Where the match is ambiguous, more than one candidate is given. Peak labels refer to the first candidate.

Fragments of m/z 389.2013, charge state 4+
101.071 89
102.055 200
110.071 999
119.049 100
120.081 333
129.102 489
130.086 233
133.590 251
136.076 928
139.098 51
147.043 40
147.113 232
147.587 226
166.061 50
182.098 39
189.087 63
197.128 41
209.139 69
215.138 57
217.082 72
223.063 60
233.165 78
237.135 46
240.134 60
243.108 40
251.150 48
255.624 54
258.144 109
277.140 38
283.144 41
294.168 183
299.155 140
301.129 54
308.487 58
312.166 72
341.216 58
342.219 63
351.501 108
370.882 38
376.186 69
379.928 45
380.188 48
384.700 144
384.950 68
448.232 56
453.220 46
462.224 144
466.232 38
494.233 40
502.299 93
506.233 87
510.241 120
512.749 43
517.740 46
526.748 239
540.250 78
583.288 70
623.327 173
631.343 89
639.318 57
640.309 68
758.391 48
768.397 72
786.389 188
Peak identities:
147.113: y1
502.299: y4
631.343: y5
768.397: y6
384.700: y6(2+)
466.232: y7(2+)
294.168: b2
147.587: b2(2+)
510.241: b4
255.624: b4(2+)
623.327: b5
312.166: b5(2+)
786.389: b6
462.224: b7(2+)
308.487: b7(3+)
526.748: b8(2+)
351.501: b8(3+)
583.288: b9(2+)
640.309: b10(2+)
129.102: y1-H2O
130.086: y1-NH3
258.144: y2-NH3
376.186: y6-NH3(2+)
277.140: b2-NH3
182.098: b3-H2O(2+)
453.220: b7-H2O(2+)
517.740: b8-H2O(2+)
758.391: a6
384.950: p-NH3(4+)
189.087: int SE-CO
217.082: int SE
243.108: int NQ
301.129: int YH
494.233: int HELN
101.071: imm Q
102.055: imm E
110.071: imm H
136.076: imm Y
Matches:
#1 RHSELYHELNQK (prob. 0.99)
Modifications: none
Mass error: +0.9 ppm
Intensity explained: 75%
Backbone bonds with an ion: 9 of 11
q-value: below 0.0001
Protein: Adhesion G protein-coupled receptor B2 (ADGRB2, O60241)
Location: 1480-1491
Observed mass: 1552.776 Da

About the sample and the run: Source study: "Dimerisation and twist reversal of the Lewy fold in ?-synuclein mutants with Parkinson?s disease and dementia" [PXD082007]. Species: Homo sapiens. Sample details: material: brain; extract: sarkosyl-insoluble fraction; clinical group: Parkinson's disease; method: label-free LC-MS/MS, Q Exactive Plus. Digest: trypsin. The spectra were recorded with HCD fragmentation.